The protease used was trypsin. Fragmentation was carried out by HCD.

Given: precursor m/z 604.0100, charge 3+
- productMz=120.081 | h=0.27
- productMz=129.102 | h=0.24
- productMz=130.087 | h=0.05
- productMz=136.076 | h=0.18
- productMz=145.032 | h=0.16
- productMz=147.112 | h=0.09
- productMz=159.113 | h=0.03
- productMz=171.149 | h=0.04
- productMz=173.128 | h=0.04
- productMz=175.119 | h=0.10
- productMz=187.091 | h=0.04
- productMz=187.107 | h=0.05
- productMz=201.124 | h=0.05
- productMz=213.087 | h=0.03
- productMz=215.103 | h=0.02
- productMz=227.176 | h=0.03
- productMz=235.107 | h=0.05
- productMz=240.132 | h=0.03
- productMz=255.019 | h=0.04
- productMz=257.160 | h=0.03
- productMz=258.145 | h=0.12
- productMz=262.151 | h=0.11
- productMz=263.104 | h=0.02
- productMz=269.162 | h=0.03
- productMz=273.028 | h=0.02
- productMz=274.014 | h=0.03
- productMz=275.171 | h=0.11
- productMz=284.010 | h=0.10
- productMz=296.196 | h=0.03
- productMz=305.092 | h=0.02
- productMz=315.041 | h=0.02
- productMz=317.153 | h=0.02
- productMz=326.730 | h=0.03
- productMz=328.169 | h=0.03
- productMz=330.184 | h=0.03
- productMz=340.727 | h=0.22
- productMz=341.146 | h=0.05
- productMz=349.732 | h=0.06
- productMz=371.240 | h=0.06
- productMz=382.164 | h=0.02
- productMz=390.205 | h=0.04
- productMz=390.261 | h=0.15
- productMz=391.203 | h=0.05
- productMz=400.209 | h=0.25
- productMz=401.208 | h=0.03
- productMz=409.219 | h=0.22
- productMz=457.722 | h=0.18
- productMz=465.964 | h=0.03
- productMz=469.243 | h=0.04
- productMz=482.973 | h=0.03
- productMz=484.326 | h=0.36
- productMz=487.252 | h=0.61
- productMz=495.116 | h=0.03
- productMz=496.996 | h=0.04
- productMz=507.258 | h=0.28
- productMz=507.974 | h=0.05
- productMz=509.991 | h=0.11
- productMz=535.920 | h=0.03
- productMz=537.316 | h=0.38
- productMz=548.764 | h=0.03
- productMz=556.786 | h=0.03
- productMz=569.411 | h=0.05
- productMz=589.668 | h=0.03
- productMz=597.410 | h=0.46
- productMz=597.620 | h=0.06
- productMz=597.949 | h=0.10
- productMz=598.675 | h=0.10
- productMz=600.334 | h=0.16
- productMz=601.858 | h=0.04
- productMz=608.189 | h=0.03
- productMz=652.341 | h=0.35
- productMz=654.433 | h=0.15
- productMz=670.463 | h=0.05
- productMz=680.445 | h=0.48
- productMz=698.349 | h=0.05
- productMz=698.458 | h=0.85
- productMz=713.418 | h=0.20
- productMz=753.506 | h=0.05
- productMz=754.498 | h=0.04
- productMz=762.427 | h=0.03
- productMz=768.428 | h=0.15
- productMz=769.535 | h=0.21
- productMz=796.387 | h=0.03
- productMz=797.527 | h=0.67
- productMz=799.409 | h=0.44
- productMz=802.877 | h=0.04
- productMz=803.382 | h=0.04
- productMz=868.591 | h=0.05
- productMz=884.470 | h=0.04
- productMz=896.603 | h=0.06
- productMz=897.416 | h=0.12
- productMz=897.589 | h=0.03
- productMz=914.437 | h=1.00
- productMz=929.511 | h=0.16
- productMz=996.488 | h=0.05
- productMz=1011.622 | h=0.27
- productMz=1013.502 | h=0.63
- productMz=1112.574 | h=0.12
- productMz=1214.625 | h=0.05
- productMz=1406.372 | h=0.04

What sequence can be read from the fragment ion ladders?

The 3+ precursor at m/z 604.0100 corresponds to a neutral mass of 1809.008 Da.

y ladder, starting at 19.018 for water plus a proton, read from the C-terminus:
y1 175.119: +156.101 = R
y2 262.151: +87.032 = S
y3 409.219: +147.068 = F
y4 537.316: +128.097 = K
y5 652.341: +115.025 = D
y6 799.409: +147.068 = F
y7 914.437: +115.028 = D
y8 1013.502: +99.065 = V
y9 1112.574: +99.072 = V
What remains between the final y ion and the whole peptide (MH+)? 697.44 = a gap that this step does not resolve

b ladder, starting at 1.007 for a proton, read from the N-terminus:
b ion 371.240: +370.233 = a gap that this step does not resolve
b ion 484.326: +113.086 = L/I
b ion 597.410: +113.084 = L/I
b ion 698.458: +101.048 = T
b ion 797.527: +99.069 = V
b ion 896.603: +99.076 = V
b ion 1011.622: +115.019 = D

These steps get as far as <gap 370.233>LLTVVDFDKFSR, leaving the gaps open. L = Leu or Ile.

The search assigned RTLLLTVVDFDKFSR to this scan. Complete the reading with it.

- RTL: calculated 370.233, observed 370.233
The peptide's calculated mass is 1809.015 Da.

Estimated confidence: very high
Annotation:
175.119: y(1)
262.151: y(2)
409.219: y(3)
537.316: y(4)
269.162: y(4)^2
652.341: y(5)
799.409: y(6)
400.209: y(6)^2
914.437: y(7)
457.722: y(7)^2
1013.502: y(8)
507.258: y(8)^2
1112.574: y(9)
556.786: y(9)^2
371.240: b(3)
484.326: b(4)
597.410: b(5)
698.458: b(6)
349.732: b(6)^2
797.527: b(7)
896.603: b(8)
1011.622: b(9)
897.416: y(7)-NH3
996.488: y(8)-NH3
768.428: y(13)-NH3^2
680.445: b(6)-H2O
340.727: b(6)-H2O^2
390.261: b(7)-H2O^2
569.411: a(5)
670.463: a(6)
769.535: a(7)
173.128: internal TV-CO
187.107: internal VD-CO
201.124: internal TV
215.103: internal VD
227.176: internal LL
235.107: internal FS
263.104: internal DF
120.081: F immonium